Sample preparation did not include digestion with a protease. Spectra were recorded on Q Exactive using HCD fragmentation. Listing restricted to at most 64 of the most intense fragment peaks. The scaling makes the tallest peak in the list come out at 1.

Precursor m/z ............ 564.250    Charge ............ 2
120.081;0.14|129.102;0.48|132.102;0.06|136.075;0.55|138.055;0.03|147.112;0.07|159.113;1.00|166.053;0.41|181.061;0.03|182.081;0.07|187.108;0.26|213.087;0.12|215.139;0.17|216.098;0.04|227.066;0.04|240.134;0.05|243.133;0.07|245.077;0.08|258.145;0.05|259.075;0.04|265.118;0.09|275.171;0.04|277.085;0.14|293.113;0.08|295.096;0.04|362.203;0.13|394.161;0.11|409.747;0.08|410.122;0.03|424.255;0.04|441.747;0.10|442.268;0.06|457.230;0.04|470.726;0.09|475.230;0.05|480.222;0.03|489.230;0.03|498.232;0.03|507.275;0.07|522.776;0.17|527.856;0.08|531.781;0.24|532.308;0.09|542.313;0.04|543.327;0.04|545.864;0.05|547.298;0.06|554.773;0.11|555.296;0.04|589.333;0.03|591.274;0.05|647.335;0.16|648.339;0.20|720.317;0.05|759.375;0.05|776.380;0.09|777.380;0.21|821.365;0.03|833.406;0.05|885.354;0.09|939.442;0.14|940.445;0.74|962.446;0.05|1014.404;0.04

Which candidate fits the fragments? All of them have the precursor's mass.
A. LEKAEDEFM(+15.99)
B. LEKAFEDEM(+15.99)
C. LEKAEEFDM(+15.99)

The answer is B. How many b and y ions match? 6 for A, 9 for B and 6 for C.

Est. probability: 0.99
Fragment annotation: 120.081 imm F, 166.053 y1, 215.139 a2, 243.133 b2, 277.085 y2-H2O, 295.096 y2, 410.122 y3, 424.255 b4-H2O, 442.268 b4, 589.333 b5, 821.365 y7-CH4SO, 833.406 b7, 962.446 b8, 1014.404 y8